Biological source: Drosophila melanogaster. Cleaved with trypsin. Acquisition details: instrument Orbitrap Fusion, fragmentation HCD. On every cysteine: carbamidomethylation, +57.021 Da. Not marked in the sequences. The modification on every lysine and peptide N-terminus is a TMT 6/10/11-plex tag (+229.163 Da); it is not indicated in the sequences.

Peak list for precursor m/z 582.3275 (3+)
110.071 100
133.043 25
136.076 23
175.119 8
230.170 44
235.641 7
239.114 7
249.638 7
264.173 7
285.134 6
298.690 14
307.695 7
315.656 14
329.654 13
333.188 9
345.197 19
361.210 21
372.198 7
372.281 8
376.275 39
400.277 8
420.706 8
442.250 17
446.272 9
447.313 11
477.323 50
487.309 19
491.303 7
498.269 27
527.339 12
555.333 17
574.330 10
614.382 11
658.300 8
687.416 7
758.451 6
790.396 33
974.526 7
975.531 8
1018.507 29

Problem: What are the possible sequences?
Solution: GISMGDLDLHTK (confidence 0.99)

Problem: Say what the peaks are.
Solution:
110.071 imm H
230.170 whole tag
239.114 int HT
298.690 y3-H2O++
307.695 y3++
372.281 a2
376.275 y1
400.277 b2
477.323 y2
487.309 b3
614.382 y3
790.396 b6
1018.507 b8

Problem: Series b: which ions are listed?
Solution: b2, b3, b6 and b8.

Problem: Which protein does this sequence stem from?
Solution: Integrin-linked kinase (Ilk, Q9NHC7), residues 186 to 197.